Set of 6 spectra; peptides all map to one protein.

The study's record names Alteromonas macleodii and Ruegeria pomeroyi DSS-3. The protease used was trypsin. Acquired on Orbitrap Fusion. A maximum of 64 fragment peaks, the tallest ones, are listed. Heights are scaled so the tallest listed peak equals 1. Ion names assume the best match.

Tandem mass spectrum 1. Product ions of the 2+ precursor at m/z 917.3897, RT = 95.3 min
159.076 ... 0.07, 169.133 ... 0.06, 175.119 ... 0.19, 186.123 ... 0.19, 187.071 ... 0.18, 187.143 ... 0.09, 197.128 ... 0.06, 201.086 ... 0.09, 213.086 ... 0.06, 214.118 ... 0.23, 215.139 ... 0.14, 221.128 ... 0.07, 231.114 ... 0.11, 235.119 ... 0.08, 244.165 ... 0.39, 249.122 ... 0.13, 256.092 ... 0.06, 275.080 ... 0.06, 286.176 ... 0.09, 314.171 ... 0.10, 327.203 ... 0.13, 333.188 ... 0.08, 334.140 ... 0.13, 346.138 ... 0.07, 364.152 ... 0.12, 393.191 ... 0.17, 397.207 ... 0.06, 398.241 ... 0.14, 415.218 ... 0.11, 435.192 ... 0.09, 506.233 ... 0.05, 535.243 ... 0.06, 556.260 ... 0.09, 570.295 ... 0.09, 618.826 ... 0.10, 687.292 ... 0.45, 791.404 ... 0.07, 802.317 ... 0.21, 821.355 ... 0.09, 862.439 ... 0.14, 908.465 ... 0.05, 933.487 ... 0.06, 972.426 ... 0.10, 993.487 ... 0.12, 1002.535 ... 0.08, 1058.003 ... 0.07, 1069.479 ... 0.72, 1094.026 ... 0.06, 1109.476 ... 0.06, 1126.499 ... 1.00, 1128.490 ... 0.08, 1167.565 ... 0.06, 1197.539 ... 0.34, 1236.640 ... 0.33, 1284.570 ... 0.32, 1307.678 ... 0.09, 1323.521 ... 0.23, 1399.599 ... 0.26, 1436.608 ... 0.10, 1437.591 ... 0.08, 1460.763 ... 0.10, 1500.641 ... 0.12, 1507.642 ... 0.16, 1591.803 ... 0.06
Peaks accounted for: a2 at 159.076, y1 at 175.119, b2 at 187.071, int FT-28 at 221.128, int FT-18 at 231.114, int FT at 249.122, b3 at 334.140, int FTD-18 at 346.138, int FTD at 364.152, y3 at 393.191, b4 at 435.192, y9^2+ at 535.243, y4 at 556.260, y5 at 687.292, y6 at 802.317, y8 at 972.426, y9 at 1069.479, y10-17 at 1109.476, y10 at 1126.499, y11 at 1197.539, y12 at 1284.570, y13 at 1399.599, y14 at 1500.641
Rank 1: GEFTDSAGPGIDMYSMR (0.99)
Apparently also in the isolation window: TLAELAPHEAATLAAMPK (2+, m/z 917.99): b2 at 215.139, y2 at 244.165, b3 at 286.176, b4 at 415.218, y12 at 1236.640, y13 at 1307.678, b15 at 1460.763, b16 at 1591.803

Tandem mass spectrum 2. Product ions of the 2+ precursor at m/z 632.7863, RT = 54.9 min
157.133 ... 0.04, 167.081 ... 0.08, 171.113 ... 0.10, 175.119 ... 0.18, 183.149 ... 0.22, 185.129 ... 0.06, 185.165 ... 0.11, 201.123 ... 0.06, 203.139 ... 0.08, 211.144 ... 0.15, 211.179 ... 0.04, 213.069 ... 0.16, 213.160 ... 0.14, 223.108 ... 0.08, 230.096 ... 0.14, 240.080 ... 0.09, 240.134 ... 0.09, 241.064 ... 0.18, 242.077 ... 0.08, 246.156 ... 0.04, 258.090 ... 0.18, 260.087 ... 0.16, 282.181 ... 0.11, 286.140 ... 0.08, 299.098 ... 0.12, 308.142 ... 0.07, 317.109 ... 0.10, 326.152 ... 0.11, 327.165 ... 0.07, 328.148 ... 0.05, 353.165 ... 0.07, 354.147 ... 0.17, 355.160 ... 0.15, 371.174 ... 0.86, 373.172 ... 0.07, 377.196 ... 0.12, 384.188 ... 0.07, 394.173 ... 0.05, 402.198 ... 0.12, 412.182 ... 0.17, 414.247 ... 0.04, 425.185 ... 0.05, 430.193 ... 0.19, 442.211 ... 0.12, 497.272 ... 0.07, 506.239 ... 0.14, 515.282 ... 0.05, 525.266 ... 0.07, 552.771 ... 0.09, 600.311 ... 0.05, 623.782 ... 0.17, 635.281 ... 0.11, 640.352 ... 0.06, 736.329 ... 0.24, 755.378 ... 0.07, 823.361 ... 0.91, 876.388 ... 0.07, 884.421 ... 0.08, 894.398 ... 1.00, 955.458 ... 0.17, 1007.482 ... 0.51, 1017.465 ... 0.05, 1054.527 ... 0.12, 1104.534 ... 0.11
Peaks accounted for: int LA-28 at 157.133, y1 at 175.119, int PL-28 at 183.149, int LA at 185.129, int PL at 211.144, a2 at 230.096, b2-18 at 240.080, y2 at 246.156, b2 at 258.090, int PLA at 282.181, b3-18 at 353.165, b3 at 371.174, y3 at 377.196, y7^2+ at 412.182, b4 at 442.211, y4 at 506.239, y10^2+ at 552.771, p-18^2+ at 623.782, y5 at 635.281, y6 at 736.329, y7 at 823.361, y8-18 at 876.388, y8 at 894.398, y9 at 1007.482, y10 at 1104.534
Rank 1: C[Carbamidomethyl]PLASTEEMAR (0.99)

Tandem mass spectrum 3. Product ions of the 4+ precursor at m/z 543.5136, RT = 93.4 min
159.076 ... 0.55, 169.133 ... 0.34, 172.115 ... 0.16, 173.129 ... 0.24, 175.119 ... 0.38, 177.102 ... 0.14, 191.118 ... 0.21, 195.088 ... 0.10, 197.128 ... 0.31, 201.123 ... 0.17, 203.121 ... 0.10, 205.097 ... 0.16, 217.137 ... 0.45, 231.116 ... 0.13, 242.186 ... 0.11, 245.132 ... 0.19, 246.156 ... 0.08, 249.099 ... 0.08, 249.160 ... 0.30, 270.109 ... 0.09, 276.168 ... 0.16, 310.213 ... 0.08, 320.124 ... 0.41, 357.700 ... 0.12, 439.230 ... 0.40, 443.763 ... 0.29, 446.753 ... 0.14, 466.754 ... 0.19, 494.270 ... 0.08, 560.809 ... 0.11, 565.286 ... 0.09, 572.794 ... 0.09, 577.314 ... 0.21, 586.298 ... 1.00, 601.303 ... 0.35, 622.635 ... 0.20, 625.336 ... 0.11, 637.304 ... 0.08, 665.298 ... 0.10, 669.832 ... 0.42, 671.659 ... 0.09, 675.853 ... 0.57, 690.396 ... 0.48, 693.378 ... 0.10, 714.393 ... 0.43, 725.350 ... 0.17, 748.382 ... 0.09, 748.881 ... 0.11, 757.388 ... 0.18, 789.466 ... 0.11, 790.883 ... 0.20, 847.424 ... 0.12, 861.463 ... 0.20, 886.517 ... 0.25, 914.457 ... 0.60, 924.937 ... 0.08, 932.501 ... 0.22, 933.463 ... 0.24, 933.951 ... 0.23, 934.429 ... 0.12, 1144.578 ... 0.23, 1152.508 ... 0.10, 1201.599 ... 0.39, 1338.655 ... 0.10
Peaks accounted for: b2 at 159.076, y1 at 175.119, int FG-28 at 177.102, int HG at 195.088, int FG at 205.097, int GPD at 270.109, y2 at 276.168, int FGD at 320.124, y5^2+ at 357.700, y3 at 439.230, y7^2+ at 466.754, y14^3+ at 565.286, y9^2+ at 572.794, y4 at 586.298, y10^2+ at 601.303, y16^3+ at 622.635, y11^2+ at 669.832, y17^3+ at 671.659, y5 at 714.393, y12-17^2+ at 725.350, y13^2+ at 790.883, y14^2+ at 847.424, y6 at 861.463, y16-17^2+ at 924.937, y7 at 932.501, y9 at 1144.578, y10 at 1201.599, y11 at 1338.655
Rank 1: SAFGDLNQHGPDAFKFYTR (0.99)

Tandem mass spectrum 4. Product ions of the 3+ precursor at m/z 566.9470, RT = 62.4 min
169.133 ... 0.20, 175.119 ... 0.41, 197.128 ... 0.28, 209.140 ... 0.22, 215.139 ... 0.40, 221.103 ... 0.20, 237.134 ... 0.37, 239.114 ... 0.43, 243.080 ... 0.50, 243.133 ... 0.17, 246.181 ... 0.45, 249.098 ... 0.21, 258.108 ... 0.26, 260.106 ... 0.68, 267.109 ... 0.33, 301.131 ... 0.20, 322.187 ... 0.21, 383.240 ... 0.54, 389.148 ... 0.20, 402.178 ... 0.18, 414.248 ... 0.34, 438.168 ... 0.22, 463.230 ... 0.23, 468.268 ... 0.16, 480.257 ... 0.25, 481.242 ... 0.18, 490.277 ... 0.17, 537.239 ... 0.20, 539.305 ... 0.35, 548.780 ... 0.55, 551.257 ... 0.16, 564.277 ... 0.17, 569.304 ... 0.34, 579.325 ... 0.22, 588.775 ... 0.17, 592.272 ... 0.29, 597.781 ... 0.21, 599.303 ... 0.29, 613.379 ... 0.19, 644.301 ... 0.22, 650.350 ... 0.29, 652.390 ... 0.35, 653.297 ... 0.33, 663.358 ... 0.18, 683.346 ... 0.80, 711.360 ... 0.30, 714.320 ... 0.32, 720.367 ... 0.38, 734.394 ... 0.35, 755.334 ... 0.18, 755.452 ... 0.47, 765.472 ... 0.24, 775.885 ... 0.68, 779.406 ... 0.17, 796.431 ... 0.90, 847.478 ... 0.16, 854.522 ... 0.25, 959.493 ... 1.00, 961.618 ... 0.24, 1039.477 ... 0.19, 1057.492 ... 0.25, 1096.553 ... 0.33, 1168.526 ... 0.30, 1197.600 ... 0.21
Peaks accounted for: int LT-18 at 197.128, int HV-28 at 209.140, int LT at 215.139, int TH-18 at 221.103, int HV at 237.134, int TH at 239.114, b2-17 at 243.080, int EL at 243.133, y2 at 246.181, int EH-18 at 249.098, int QE at 258.108, b2 at 260.106, int EH at 267.109, int HY at 301.131, y3 at 383.240, b3 at 389.148, int THY at 402.178, int ELTH at 481.242, y9^2+ at 548.780, y5 at 569.304, y10^2+ at 599.303, y6 at 683.346, y12-18^2+ at 711.360, y12^2+ at 720.367, y13-17^2+ at 775.885, y7-17 at 779.406, y7 at 796.431, y8 at 959.493, y9 at 1096.553, y10 at 1197.600
Rank 1: MQELTHYINGEHVK (0.99)
Apparently also in the isolation window: AIHAAAQALVAAAKPAAR (3+, m/z 567.67): y1 at 175.119, b3 at 322.187, y4 at 414.248, y6 at 613.379, b7 at 663.358, b8 at 734.394, y8 at 755.452, b9 at 847.478, y9 at 854.522

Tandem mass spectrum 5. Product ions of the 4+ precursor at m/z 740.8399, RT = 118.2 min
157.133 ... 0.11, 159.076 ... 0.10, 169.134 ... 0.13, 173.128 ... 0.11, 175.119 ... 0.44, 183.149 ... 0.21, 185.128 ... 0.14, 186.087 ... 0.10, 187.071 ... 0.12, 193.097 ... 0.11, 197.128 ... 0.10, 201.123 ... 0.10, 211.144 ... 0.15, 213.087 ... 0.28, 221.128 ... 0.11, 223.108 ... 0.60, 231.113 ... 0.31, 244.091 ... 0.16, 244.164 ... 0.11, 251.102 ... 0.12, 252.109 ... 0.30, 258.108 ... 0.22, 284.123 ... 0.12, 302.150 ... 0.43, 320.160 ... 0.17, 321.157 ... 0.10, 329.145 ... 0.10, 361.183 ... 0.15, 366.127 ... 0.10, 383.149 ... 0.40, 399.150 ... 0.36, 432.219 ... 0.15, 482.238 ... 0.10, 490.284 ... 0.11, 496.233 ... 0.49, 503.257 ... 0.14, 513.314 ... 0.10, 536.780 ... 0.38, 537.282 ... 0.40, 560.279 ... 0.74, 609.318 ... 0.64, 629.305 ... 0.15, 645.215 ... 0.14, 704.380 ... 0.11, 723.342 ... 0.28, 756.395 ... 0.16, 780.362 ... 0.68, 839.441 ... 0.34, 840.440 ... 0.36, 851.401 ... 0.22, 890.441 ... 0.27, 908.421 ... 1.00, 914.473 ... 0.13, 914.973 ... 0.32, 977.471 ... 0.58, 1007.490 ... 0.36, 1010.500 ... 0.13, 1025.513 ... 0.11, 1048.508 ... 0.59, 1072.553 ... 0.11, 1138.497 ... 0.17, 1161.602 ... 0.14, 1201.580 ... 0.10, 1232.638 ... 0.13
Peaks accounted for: y1 at 175.119, int GAG at 186.087, b2 at 252.109, int AAD at 258.108, int PDA at 284.123, int AADA at 329.145, y3 at 361.183, b3-17 at 366.127, b3 at 383.149, int PDAD at 399.150, y4 at 432.219, b4 at 496.233, y5 at 503.257, y6 at 560.279, b5 at 609.318, int PDADMD at 645.215, y7 at 723.342, y8 at 780.362, y9 at 851.401, y10 at 908.421, y11 at 1007.490, b10 at 1138.497
Rank 1: NHMIIMPDADMDQAADALVGAGYGAAGER (0.99)

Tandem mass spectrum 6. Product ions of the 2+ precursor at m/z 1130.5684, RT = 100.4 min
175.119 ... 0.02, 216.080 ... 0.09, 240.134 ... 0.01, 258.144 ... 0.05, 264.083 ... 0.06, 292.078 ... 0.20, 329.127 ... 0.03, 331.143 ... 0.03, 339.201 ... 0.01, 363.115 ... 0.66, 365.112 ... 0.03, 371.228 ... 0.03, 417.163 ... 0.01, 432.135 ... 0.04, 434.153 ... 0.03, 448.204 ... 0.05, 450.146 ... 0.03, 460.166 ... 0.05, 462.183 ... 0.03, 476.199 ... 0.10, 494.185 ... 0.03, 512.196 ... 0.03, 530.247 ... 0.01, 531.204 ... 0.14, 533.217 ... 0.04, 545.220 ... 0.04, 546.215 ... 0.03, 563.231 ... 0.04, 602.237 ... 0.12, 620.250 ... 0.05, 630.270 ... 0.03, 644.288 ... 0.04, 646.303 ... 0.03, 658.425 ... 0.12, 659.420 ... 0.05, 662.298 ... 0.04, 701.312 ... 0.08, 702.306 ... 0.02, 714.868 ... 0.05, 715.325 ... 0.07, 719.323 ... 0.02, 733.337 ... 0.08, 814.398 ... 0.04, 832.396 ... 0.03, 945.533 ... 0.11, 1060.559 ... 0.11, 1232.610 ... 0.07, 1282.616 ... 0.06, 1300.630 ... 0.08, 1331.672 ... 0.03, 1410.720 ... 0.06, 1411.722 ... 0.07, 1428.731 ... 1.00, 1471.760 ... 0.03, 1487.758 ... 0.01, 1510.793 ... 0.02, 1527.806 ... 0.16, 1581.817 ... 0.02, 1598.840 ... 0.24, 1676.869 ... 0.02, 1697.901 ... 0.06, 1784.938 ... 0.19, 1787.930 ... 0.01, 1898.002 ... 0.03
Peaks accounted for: y2-18 at 258.144, a2 at 264.083, b2 at 292.078, b3 at 363.115, y3-18 at 371.228, a4 at 448.204, b4 at 476.199, b5-18 at 545.220, b5 at 563.231, b6-18 at 644.288, y5 at 658.425, b6 at 662.298, y13^2+ at 714.868, b7-18 at 715.325, b7 at 733.337, b8-18 at 814.398, b8 at 832.396, y8 at 945.533, y9 at 1060.559, y11 at 1232.610, y12 at 1331.672, y13-18 at 1410.720, y13-18 13C at 1411.722, y13 at 1428.731, y14 at 1527.806, y15-17 at 1581.817, y15 at 1598.840, y16 at 1697.901, y17 at 1784.938, y18 at 1898.002
Rank 1: C[Carbamidomethyl]MAISVAVPVGDDTADRLIEK (0.99)

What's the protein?
methylmalonate-semialdehyde dehydrogenase (CoA acylating) (mmsA, Q5LRC6, Ruegeria pomeroyi).

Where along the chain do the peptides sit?
MQELTHYINGEHVK (1-14), CPLASTEEMAR (35-45), GEFTDSAGPGIDMYSMR (121-137), NHMIIMPDADMDQAADALVGAGYGAAGER (252-280), CMAISVAVPVGDDTADRLIEK (281-301), SAFGDLNQHGPDAFKFYTR (457-475).

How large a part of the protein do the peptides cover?
111 of 499 residues; coverage 22%.